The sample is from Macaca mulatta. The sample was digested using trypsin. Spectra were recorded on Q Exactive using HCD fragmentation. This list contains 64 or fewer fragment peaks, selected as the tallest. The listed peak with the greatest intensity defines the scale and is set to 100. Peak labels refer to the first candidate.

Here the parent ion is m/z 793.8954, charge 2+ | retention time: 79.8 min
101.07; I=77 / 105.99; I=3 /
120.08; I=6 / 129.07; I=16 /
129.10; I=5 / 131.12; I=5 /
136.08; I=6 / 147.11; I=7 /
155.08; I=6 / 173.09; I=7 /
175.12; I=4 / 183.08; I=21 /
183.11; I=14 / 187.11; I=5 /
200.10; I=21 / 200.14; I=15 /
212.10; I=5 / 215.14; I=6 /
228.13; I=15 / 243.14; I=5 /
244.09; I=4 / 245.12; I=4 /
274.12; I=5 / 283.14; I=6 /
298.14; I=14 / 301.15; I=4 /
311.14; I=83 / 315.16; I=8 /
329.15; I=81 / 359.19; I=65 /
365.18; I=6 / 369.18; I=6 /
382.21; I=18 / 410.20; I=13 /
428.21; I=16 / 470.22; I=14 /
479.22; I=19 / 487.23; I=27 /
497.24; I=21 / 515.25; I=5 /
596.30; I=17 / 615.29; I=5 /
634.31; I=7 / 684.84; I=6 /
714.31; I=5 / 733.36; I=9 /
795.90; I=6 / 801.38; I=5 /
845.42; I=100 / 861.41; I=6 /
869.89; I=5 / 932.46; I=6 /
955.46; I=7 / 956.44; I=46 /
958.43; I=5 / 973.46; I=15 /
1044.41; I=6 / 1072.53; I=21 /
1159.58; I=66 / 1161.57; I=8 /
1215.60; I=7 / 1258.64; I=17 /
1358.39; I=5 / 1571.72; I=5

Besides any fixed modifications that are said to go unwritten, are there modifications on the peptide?
The answer is no.

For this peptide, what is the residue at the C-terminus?
K, that is, lysine.

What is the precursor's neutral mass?
With 1.00728 as the proton mass, (m/z − 1.00728) × 2 = 1585.776 Da.

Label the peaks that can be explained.
147.11 (y1); 359.19 (y3); 634.31 (y5); 845.42 (y7); 973.46 (y8); 1072.53 (y9); 1159.58 (y10); 1258.64 (y11); 329.15 (b3); 428.21 (b4); 515.25 (b5); 129.10 (y1-H2O); 955.46 (y8-H2O); 956.44 (y8-NH3); 183.08 (b2-H2O); 311.14 (b3-H2O); 410.20 (b4-H2O); 497.24 (b5-H2O); 596.30 (b6-H2O); 173.09 (a2); 301.15 (a3); 187.11 (int(VS)); 200.10 (int(AQ)); 200.14 (int(QV-CO)); 212.10 (int(PN)); 228.13 (int(QV)); 315.16 (int(QVS)); 487.23 (int(QPNF)); 101.07 (immonium Q); 120.08 (immonium F)

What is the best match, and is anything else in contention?
EAQVSVQPNFQPDK
Confidence: 0.99

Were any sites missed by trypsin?
Zero missed sites.

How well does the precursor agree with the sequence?
The theoretical value, m/z 793.8941, yields a relative error of +1.6 ppm.

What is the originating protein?
Prostaglandin-H2 D-isomerase (EGK_07166, G7NEV6), residues 25 to 38; the same sequence is also encoded elsewhere (other genes: 1).

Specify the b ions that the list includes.
b3, b4 and b5.